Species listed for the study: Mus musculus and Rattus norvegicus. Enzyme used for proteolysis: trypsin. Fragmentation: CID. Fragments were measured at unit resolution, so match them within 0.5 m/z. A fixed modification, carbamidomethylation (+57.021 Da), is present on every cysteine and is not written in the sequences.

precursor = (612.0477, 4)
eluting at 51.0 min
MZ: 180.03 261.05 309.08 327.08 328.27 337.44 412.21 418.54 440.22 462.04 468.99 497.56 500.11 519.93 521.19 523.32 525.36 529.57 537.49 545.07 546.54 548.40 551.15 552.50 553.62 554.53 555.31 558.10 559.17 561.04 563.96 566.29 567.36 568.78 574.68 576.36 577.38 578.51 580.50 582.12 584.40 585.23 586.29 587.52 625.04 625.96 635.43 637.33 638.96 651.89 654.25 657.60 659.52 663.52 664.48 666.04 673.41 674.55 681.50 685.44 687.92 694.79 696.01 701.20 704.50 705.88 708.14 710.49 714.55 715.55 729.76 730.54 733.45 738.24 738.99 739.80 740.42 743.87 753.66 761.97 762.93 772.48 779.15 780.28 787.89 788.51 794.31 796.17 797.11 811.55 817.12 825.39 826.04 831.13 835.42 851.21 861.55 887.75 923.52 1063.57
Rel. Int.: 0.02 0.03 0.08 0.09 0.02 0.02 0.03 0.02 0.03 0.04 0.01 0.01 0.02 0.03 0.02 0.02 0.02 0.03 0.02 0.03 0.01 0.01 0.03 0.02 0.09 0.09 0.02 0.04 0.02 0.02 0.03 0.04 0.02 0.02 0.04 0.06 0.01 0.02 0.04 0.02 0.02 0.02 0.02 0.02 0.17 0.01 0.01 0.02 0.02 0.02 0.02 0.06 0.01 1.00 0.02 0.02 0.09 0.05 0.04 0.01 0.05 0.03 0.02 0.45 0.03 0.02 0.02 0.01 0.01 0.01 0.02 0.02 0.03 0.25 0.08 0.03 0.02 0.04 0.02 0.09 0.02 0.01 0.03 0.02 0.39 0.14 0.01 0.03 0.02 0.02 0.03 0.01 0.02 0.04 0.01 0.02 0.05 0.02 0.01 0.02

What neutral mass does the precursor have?
Computed: 2444.162 Da. Method: (m/z − 1.00728) × 4.

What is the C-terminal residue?
It is lysine (K).

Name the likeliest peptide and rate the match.
ESQIDVLHQDELDSYPDSVKK (confidence 99%)

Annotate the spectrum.
  673.41 y6
  831.13 y14^2
  625.04 y16^3
  663.52 y17^3
  701.20 y18^3
  704.50 b12^2
  761.97 b13^2
  327.08 b3-H2O
  440.22 b4-H2O
  674.55 y6+i

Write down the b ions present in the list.
b12 and b13.